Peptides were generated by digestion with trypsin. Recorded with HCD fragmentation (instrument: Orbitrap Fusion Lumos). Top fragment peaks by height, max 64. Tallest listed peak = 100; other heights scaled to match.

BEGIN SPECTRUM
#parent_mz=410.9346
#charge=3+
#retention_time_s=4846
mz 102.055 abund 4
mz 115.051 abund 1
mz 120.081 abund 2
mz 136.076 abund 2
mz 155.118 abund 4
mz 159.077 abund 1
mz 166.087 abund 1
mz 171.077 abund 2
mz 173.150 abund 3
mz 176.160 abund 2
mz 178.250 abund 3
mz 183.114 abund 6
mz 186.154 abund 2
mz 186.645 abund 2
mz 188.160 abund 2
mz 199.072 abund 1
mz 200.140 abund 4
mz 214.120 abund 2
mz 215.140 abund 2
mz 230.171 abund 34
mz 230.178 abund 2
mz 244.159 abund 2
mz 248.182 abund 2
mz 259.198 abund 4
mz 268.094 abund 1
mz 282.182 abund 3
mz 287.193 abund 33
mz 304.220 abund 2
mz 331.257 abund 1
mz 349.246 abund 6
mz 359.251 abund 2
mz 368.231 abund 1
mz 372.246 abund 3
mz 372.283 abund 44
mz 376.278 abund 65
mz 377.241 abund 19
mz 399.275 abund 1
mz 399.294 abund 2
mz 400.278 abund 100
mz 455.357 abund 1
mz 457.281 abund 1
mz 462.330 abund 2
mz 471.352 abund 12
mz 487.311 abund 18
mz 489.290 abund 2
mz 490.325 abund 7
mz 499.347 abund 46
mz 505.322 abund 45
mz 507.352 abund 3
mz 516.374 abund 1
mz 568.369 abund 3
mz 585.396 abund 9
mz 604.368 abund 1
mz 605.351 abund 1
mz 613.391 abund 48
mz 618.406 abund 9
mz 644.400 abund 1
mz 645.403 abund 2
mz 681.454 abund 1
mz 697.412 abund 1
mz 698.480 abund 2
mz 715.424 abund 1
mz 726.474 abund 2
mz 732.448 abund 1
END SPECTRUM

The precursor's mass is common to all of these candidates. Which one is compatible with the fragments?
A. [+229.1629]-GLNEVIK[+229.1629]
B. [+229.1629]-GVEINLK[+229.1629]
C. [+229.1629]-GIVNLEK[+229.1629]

C, sequence [+229.1629]-GIVNLEK[+229.1629].

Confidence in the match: 98%
Peak identities:
- 376.278: y1
- 505.322: y2
- 618.406: y3
- 732.448: y4
- 287.193: b1
- 400.278: b2
- 499.347: b3
- 613.391: b4
- 726.474: b5
- 359.251: y1-NH3
- 487.311: y2-H2O
- 244.159: y2-H2O^2
- 715.424: y4-NH3
- 259.198: a1
- 372.283: a2
- 471.352: a3
- 585.396: a4
- 698.480: a5
- 214.120: int VN
- 102.055: immonium E
- 230.171: tag ion